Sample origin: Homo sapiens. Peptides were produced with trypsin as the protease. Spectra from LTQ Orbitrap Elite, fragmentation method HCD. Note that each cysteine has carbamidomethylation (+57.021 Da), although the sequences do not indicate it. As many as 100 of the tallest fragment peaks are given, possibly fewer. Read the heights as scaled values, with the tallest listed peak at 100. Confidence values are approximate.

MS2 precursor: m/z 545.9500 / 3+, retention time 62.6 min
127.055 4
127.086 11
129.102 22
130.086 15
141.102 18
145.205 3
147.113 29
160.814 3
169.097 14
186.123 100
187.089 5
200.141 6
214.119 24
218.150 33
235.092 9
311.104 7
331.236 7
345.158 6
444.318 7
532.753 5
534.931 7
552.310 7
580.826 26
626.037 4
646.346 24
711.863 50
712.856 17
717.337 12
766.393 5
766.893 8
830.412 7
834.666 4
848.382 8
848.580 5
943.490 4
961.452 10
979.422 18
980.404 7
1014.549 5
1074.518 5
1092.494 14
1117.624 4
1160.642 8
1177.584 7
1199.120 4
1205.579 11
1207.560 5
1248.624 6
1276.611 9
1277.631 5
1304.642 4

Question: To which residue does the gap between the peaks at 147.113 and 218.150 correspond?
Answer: A gap of 71.037 fits alanine (A), residue mass 71.037.

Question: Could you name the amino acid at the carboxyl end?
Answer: Lysine, written K.

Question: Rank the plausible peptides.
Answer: NVMMGPYRQDLLAK (0.99)

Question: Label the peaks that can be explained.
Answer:
129.102 y1-H2O
130.086 y1-NH3
147.113 y1
186.123 a2
200.141 y2-H2O
214.119 b2
218.150 y2
331.236 y3
345.158 b3
444.318 y4
552.310 y9++
580.826 y10++
646.346 y11++
711.863 y12++
1160.642 y10

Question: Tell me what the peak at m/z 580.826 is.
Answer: m/z 580.826 is identified as y10++, representing the last 10 residues (GPYRQDLLAK), charge 2+.

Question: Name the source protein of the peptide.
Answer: Vinculin (VCL, P18206), residues 531 to 544.

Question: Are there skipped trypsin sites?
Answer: 1 found, after R8.

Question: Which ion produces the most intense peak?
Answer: m/z 186.123 is due to a2, that is, the first 2 residues (NV), charge 1+, minus CO.